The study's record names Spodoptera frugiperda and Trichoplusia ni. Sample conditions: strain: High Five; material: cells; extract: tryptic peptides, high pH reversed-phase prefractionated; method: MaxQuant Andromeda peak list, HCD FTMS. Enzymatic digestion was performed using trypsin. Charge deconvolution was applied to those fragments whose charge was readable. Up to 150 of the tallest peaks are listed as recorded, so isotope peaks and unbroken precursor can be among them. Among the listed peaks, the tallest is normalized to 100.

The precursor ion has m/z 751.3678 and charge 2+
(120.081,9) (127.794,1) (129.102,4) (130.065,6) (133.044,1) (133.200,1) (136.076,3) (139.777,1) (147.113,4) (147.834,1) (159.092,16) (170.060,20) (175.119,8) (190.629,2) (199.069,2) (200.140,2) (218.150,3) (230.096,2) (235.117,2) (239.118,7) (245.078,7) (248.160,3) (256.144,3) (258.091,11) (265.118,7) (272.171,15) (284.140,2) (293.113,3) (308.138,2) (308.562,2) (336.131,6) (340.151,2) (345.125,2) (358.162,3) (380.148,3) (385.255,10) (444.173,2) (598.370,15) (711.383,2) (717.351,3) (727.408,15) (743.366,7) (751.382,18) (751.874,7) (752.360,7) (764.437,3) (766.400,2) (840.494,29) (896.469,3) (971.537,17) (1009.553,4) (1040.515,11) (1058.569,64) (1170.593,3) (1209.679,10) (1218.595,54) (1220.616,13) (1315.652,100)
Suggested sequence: WPC[Carbamidomethyl]SMLENVLPR
Conf.: 99%
Formula: C66H104N18O18S2
Precursor error: -0.5 ppm
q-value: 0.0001
Protein's organism: Trichoplusia ni
Observed mass: 1500.721 Da
Assignments: 133.044 [imm. C(cam)], 159.092 [imm. W], 175.119 [y1+], 230.096 [internal PC[Carbamidomethyl]-CO], 256.144 [a2+], 258.091 [internal PC[Carbamidomethyl]], 272.171 [y2+], 284.140 [b2+], 345.125 [internal PC[Carbamidomethyl]S], 385.255 [y3+], 444.173 [b3+], 598.370 [y5+], 727.408 [y6+], 840.494 [y7+], 971.537 [y8+], 1058.569 [y9+], 1218.595 [y10+], 1315.652 [y11+]